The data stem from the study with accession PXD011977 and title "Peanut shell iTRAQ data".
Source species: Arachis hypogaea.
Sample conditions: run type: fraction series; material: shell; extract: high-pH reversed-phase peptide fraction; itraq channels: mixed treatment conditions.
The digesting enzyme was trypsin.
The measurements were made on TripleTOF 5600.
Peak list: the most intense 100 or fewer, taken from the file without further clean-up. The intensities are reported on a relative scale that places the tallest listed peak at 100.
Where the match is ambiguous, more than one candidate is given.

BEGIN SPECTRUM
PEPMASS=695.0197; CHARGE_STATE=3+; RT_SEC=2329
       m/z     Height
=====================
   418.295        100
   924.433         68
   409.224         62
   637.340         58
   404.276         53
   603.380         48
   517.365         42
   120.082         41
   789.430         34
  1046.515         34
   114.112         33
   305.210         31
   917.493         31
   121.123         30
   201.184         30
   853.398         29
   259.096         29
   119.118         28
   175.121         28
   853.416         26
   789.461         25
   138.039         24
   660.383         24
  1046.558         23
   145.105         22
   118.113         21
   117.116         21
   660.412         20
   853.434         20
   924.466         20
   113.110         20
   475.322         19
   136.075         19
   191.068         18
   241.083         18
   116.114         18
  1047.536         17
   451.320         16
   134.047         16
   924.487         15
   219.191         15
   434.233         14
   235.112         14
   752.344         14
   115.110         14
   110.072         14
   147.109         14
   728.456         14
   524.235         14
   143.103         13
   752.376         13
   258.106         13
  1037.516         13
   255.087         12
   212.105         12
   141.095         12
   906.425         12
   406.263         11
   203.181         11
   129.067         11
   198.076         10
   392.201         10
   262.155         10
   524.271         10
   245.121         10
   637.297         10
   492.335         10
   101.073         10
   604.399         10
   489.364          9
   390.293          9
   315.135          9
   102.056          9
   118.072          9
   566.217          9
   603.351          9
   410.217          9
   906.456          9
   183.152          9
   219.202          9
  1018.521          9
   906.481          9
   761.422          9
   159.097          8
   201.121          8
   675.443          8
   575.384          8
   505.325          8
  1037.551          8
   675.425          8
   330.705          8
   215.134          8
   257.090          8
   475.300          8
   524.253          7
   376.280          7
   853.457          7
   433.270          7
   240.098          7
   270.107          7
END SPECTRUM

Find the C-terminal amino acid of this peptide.
It is arginine (R).

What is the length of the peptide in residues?
Residue count: 16.

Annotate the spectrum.
175.121 [y1 +R], 262.155 [y2 +S], 409.224 [y3 +F], 524.253 [y4 +D], 637.340 [y5 +L], 752.344 [y6 +D], 853.398 [y7 +T], 924.433 [y8 +A], 1037.516 [y9 +L], 418.295 [b1 +[iTRAQ8plex]-L], 475.322 [b2 +G], 603.380 [b3 +Q], 660.412 [b4 +G], 789.430 [b5 +E], 917.493 [b6 +Q], 1046.558 [b7 +E], 245.121 [y2-NH3], 392.201 [y3-NH3], 906.425 [y8-H2O], 575.384 [a3], 102.056 [imm. E], 113.110 [reporter ion], 114.112 [reporter ion], 115.110 [reporter ion], 116.114 [reporter ion], 117.116 [reporter ion], 118.113 [reporter ion], 119.118 [reporter ion]

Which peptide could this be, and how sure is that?
[iTRAQ8plex]-LGQGEQELATDLDFSR, 0.99